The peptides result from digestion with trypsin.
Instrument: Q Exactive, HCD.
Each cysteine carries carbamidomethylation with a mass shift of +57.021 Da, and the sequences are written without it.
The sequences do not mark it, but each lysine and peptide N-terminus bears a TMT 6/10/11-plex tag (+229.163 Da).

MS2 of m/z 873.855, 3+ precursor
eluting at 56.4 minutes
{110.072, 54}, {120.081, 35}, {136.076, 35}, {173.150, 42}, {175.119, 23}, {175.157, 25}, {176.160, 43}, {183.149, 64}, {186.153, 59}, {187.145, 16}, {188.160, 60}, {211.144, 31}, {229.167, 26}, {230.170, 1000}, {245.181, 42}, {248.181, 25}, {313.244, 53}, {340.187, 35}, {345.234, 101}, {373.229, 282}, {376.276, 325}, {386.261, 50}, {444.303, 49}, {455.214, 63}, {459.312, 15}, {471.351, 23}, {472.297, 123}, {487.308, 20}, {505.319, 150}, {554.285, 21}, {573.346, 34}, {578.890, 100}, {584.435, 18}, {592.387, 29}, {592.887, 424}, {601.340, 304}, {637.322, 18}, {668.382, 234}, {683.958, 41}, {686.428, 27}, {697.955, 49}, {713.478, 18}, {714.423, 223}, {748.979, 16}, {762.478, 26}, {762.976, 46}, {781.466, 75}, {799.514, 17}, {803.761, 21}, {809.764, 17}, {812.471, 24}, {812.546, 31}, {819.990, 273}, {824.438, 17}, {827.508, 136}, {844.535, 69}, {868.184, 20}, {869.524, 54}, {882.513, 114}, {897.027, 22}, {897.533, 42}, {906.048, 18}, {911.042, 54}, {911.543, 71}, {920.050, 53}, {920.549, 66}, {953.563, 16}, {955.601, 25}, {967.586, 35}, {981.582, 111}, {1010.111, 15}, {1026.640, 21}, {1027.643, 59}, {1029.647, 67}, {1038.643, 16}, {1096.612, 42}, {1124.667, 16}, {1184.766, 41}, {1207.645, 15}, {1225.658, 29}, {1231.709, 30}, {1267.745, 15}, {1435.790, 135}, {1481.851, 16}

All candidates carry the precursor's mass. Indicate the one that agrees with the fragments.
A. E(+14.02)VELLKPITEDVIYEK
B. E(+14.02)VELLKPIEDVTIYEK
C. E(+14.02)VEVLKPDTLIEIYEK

Candidate B. b and y ions that find a matching peak: 18 for A, 24 for B and 9 for C.

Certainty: 90%
Assignments:
136.076 → Imm-Y
183.149 → int PI-CO
211.144 → int PI
230.170 → cleaved tag
340.187 → int PIE
345.234 → a1
373.229 → b1
376.276 → y1
444.303 → a2
455.214 → int PIED
471.351 → int LK
472.297 → b2
487.308 → y2-H2O
505.319 → y2
554.285 → int PIEDV
573.346 → a3
584.435 → int LLK
592.887 → b6 2+
601.340 → b3
668.382 → y3
686.428 → a4
697.955 → b8 2+
713.478 → int ELLK
714.423 → b4
762.478 → b9 2+
762.976 → b9 2+ 13C
781.466 → y4
799.514 → a5
819.990 → b10 2+
827.508 → b5
868.184 → prec-NH3 3+
869.524 → b11 2+
882.513 → y5
897.027 → y11 2+
897.533 → y11 2+ 13C
911.042 → b12-H2O 2+
911.543 → b12-NH3 2+
920.050 → b12 2+
920.549 → b12 2+ 13C
953.563 → y12 2+
967.586 → b13-H2O 2+
981.582 → y6
1010.111 → y13 2+
1096.612 → y7
1184.766 → b6
1207.645 → y8-H2O
1225.658 → y8
1435.790 → y10